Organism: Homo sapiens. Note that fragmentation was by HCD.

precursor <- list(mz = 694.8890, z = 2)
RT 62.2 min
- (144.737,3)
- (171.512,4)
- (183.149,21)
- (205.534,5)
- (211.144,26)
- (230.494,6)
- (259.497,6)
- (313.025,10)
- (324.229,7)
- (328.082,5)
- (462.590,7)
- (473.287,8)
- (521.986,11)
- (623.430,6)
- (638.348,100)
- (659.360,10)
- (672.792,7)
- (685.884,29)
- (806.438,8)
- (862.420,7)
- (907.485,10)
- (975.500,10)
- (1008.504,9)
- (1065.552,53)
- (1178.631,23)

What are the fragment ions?
473.287,y4
659.360,y5
806.438,y6
907.485,y7
1065.552,y9
1178.631,y10
638.348,y11^2
211.144,b2
324.229,b3
183.149,a2
685.884,precursor-H2O^2

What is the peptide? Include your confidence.
LPLGTTFWLGQR
ID confidence: 99%
Runners-up: none

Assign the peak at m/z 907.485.
m/z 907.485 is y7: the last 7 residues (TFWLGQR), charge 1+.

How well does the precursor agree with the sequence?
The calculated m/z is 694.8879, so the error is +1.6 ppm.